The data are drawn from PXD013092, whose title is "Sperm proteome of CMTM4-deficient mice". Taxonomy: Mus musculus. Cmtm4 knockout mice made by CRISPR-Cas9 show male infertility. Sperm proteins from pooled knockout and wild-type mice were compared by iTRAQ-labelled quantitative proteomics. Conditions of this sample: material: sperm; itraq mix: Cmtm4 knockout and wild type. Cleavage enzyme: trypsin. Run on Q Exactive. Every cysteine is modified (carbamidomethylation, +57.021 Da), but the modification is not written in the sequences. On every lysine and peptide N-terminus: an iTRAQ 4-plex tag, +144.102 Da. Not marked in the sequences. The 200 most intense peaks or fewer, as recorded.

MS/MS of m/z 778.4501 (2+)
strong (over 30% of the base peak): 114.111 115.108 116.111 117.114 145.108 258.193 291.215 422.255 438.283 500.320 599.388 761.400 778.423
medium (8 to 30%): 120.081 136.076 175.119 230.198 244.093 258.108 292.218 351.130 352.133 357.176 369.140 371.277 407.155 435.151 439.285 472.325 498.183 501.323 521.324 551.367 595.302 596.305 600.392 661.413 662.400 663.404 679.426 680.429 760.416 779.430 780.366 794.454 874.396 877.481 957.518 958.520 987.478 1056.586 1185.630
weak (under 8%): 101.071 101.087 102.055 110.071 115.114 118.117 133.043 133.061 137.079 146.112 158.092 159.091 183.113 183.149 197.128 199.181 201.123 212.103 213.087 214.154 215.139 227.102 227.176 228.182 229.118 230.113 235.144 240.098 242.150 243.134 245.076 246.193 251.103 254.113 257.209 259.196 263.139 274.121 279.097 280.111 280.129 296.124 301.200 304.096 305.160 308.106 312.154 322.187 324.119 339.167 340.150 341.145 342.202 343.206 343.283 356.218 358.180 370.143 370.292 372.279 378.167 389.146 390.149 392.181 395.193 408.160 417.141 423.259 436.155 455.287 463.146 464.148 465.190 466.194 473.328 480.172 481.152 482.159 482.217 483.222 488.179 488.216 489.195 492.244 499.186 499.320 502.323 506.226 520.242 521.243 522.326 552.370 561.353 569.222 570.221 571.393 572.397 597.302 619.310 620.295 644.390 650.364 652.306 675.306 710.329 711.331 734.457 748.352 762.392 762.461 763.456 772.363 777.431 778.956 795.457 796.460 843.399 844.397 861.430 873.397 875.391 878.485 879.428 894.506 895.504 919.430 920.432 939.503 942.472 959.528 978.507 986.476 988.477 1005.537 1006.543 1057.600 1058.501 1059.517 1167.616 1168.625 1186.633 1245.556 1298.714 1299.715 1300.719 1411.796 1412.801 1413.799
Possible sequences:
  LLEVYDQLFK (99%)
Modified residues: only the fixed ones
Chemical formula: C69[13C]6H118N14[15N]2O19
Calculated monoisotopic mass: 1554.8901 Da
Matched intensity: 68%
Bonds covered: 9 of 9
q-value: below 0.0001
Neutral mass: 1554.886 Da
Peak assignments: y1+ at 291.215; y2+ at 438.283; y3+ at 551.367; y4+ at 679.426; y5+ at 794.454; y6+ at 957.518; y7+ at 1056.586; y8+ at 1185.630; y9+ at 1298.714; b1+ at 258.193; b2+ at 371.277; b3+ at 500.320; b4+ at 599.388; b6+ at 877.481; b7+ at 1005.537; y4-H2O+ at 661.413; y4-NH3+ at 662.400; y6-H2O+ at 939.503; y8-H2O+ at 1167.616; a1+ at 230.198; a2+ at 343.283; a3+ at 472.325; a4+ at 571.393; int EV-CO at 201.123; int QL-CO at 214.154; int LE-CO at 215.139; int EV at 229.118; int VY-CO at 235.144; int QL at 242.150; int LE at 243.134; int DQ at 244.093; int YD-CO at 251.103; int VY at 263.139; int YD at 279.097; int LEV at 342.202; int DQL at 357.176; int VYD at 378.167; int EVY at 392.181; int YDQ at 407.155; int VYDQ at 506.226; int YDQL at 520.242; immonium Q at 101.071; immonium E at 102.055; immonium F at 120.081; immonium Y at 136.076; intact tag at 145.108; reporter at 114.111; reporter at 115.108; reporter at 115.114; reporter at 116.111; reporter at 117.114; reporter isotope at 118.117; immonium Y isotope at 137.079; intact tag isotope at 146.112; b1+ isotope at 259.196; y1+ isotope at 292.218; int LEV isotope at 343.206; int DQL isotope at 358.180; b2+ isotope at 372.279; int YDQ isotope at 408.160; y2+ isotope at 439.285; a3+ isotope at 473.328; b3+ isotope at 501.323; b3+ 2nd isotope at 502.323; int YDQL isotope at 521.243; y3+ isotope at 552.370; a4+ isotope at 572.397; b4+ isotope at 600.392; y4-NH3+ isotope at 663.404; y4+ isotope at 680.429; y5+ isotope at 795.457; y5+ 2nd isotope at 796.460; b6+ isotope at 878.485; y6+ isotope at 958.520; y6+ 2nd isotope at 959.528; b7+ isotope at 1006.543; y8-H2O+ isotope at 1168.625; y8+ isotope at 1186.633; y9+ isotope at 1299.715; y9+ 2nd isotope at 1300.719